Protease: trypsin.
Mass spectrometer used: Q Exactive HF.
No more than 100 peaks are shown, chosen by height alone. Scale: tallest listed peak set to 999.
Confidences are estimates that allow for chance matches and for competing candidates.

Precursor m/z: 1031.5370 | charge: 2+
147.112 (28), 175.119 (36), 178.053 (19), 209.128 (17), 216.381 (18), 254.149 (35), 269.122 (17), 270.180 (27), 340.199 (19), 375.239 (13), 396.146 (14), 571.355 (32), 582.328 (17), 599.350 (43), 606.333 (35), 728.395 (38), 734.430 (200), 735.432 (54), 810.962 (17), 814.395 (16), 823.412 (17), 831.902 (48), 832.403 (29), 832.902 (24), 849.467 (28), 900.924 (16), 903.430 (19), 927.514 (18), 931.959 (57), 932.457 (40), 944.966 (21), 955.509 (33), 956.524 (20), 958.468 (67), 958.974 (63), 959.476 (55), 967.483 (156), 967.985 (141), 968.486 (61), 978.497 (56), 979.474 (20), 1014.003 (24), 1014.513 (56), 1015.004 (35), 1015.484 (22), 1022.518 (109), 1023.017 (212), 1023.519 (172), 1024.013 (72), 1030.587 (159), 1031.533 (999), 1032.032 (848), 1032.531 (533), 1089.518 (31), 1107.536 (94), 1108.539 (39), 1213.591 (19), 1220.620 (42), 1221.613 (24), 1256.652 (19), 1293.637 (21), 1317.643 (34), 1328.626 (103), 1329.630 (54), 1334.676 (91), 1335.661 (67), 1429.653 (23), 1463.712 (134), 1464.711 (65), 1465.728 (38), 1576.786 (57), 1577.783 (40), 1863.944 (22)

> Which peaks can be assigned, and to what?
147.112 [y1], 734.430 [y6], 849.467 [y7], 978.497 [y8], 1107.536 [y9], 1220.620 [y10], 1334.676 [y11], 1463.712 [y12], 1576.786 [y13], 931.959 [y16++], 967.483 [y17++], 599.350 [b6], 728.395 [b7], 955.509 [b9], 1213.591 [b11], 1328.626 [b12], 958.468 [b17++], 1089.518 [y9-H2O], 1317.643 [y11-NH3], 340.199 [b4-H2O], 582.328 [b6-NH3], 571.355 [a6], 1022.518 [prec-H2O++], 1023.017 [prec-NH3++], 1031.533 [prec++], 735.432 [y6 isotope], 932.457 [y16++ isotope], 958.974 [b17++ isotope], 959.476 [b17++ 2nd isotope], 967.985 [y17++ isotope], 968.486 [y17++ 2nd isotope], 1023.519 [prec-NH3++ isotope], 1024.013 [prec-NH3++ 2nd isotope], 1032.032 [prec++ isotope], 1032.531 [prec++ 2nd isotope], 1108.539 [y9 isotope], 1221.613 [y10 isotope], 1329.630 [b12 isotope], 1464.711 [y12 isotope], 1577.783 [y13 isotope]

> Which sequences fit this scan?
KAGTQIENIEEDFRNGLK
ID confidence: 0.99

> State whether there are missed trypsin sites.
Uncut after K1 and R14; total 2.

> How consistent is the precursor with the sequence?
Theoretical m/z 1031.5318; mass error +5.0 ppm.

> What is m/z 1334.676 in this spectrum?
What appears at m/z 1334.676 is y11, namely the last 11 residues (NIEEDFRNGLK), charge 1+.